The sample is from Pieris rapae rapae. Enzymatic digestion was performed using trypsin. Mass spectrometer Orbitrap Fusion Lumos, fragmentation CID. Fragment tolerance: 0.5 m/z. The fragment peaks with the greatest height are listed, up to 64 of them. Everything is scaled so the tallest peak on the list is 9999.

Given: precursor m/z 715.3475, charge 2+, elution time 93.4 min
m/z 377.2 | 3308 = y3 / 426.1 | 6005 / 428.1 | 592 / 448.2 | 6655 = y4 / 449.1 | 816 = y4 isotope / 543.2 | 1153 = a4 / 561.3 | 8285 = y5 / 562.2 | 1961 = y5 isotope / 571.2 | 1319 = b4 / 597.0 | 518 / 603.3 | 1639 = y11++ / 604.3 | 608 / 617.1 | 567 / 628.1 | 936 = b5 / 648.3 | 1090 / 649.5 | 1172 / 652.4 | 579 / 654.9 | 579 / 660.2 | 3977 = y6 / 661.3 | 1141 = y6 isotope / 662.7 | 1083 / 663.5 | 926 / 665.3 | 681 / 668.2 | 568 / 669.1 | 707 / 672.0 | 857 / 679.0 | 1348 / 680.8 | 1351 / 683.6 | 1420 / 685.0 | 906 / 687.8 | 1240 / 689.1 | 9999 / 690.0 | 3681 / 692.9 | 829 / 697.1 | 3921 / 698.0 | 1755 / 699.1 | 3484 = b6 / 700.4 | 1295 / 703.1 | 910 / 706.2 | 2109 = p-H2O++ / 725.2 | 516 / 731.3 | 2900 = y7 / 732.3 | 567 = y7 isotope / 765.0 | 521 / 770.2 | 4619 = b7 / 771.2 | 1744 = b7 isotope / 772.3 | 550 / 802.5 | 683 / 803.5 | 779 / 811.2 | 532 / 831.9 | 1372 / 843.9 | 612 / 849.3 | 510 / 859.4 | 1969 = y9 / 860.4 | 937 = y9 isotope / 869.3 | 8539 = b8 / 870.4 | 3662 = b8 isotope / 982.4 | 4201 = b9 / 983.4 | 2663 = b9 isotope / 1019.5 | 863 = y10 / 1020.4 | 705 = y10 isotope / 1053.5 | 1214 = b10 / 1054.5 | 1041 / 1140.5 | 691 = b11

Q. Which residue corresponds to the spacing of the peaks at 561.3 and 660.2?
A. The observed gap, 98.9, agrees with the residue mass of valine (V), 99.1.

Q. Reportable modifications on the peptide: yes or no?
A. Yes. The peptide carries the following: cyclisation to pyroglutamate on the N-terminus and carbamidomethylation on C4.

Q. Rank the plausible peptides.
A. [Gln->pyro-Glu]-QLWC[Carbamidomethyl]GAAVIASDR, 99%

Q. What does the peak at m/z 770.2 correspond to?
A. Peak m/z 770.2 -> b7: the first 7 residues (QLWCGAA), charge 1+.

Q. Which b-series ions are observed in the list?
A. b4, b5, b6, b7, b8, b9, b10 and b11.

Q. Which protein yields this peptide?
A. Peptidase S1 domain-containing protein (PMACD_LOCUS8947, A0A821THI7, Pieris macdunnoughi), residues 98 to 110.